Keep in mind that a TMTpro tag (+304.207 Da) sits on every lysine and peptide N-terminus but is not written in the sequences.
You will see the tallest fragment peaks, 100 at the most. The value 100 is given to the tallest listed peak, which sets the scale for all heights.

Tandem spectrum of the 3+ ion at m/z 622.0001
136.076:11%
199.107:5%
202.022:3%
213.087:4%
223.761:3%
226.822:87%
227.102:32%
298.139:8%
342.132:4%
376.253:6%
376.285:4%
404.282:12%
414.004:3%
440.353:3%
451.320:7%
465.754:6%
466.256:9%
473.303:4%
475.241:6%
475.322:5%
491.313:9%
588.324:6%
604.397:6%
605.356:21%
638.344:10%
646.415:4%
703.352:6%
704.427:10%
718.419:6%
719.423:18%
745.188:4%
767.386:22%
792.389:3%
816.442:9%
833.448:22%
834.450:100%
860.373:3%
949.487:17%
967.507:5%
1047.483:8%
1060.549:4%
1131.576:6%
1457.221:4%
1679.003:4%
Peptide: ATQVLSEQDIWNR
P(correct): 0.90
Elemental formula: C75[13C]7H131N21[15N]2O26
Mass error: -1.4 ppm
Share of listed intensity explained: 12%
Bonds covered: 7 of 12
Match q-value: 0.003
Protein: Uncharacterized protein (Bd0937, Q6MPC1)
Protein positions: 198-210
Protein's organism: Bdellovibrio bacteriovorus
Order taken from the database: T2-Q3, S6-Q8, W11-R13
Assignments: 605.356 b3, 704.427 b4, 1047.483 y8, 475.241 y3, 588.324 y4, 376.253 b1, 703.352 y5

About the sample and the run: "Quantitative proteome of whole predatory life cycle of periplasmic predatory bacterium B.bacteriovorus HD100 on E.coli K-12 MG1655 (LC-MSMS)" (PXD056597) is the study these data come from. The biological material was derived from Bdellovibrio bacteriovorus HD100. Sample conditions: strain: HD100 and K-12 MG1655; material: cell pellet; genotype: wild type; medium: Ca/HEPES buffer. Digestion enzyme: trypsin. Analysis was carried out on Orbitrap Fusion Lumos.